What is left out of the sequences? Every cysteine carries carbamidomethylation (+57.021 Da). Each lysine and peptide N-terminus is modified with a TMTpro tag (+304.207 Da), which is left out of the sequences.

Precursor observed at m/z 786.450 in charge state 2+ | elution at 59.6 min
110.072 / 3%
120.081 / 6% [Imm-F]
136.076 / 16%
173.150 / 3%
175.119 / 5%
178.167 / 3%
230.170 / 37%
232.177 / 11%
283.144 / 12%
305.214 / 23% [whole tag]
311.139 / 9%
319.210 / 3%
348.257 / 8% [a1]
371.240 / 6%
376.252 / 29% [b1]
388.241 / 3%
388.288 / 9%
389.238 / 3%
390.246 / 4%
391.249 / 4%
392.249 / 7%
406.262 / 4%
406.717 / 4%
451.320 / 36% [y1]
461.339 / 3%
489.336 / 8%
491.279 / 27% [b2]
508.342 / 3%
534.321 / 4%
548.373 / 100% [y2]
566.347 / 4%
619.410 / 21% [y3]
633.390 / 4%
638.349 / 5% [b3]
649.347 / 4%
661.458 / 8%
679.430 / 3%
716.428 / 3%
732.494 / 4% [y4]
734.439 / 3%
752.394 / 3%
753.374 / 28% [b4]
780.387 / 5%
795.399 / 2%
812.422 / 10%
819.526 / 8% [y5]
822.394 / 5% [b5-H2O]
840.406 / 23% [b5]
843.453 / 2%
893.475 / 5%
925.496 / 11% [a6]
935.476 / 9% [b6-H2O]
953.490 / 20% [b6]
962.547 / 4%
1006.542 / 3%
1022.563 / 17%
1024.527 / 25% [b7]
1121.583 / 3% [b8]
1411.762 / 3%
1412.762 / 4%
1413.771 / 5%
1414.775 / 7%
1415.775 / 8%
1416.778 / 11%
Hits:
1. ADFDSLAPK, 0.99
Mods: only the fixed ones | Calculated mass: 1570.8852 Da | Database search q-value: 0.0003 | Measured neutral mass: 1570.885 Da

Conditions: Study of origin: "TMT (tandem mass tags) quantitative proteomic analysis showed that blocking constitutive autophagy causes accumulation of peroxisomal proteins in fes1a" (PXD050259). organism=Arabidopsis thaliana. Sample conditions: material: seedlings; medium: MS solid medium. Proteolysis: trypsin. MS2 spectra: HCD, acquired on Q Exactive HF.